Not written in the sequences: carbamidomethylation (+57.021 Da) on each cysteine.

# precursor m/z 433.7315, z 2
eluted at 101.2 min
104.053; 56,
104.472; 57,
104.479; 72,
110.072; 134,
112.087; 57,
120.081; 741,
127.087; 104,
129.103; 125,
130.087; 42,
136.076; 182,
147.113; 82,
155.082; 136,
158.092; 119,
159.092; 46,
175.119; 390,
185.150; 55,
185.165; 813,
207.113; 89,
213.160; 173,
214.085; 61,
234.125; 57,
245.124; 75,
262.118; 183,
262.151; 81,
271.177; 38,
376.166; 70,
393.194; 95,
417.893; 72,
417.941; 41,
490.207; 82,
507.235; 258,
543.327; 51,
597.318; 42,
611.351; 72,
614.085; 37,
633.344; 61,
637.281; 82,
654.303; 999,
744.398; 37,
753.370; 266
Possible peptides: {"IVFNMSR": 0.99}
Elemental formula: C38H63N11O10S
Calculated monoisotopic mass: 865.4480 Da
Share of listed intensity explained: 74%
Bond coverage: 6 of 6
Source protein: 2-isopropylmalate synthase (leuA, A0ABR4RF75)
Position in protein: 141-147
Organism: Bordetella bronchiseptica
Stretches of unproven order: none
Annotated peaks:
y(1) 175.119
y(2) 262.151
y(3) 393.194
y(4) 507.235
y(5) 654.303
y(6) 753.370
b(2) 213.160
y(1)-NH3 158.092
y(2)-NH3 245.124
y(3)-NH3 376.166
y(4)-NH3 490.207
y(5)-NH3 637.281
a(2) 185.165
internal FN-CO 234.125
internal FN 262.118
imm(M) 104.053
imm(R-NH3) 112.087
imm(F) 120.081

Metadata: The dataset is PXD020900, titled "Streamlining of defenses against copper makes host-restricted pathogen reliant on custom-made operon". The specimen is from Bordetella bronchiseptica. The sample: material: cells; medium: Stainer-Scholte medium. Proteins were subjected to digestion with trypsin. Run on Q Exactive.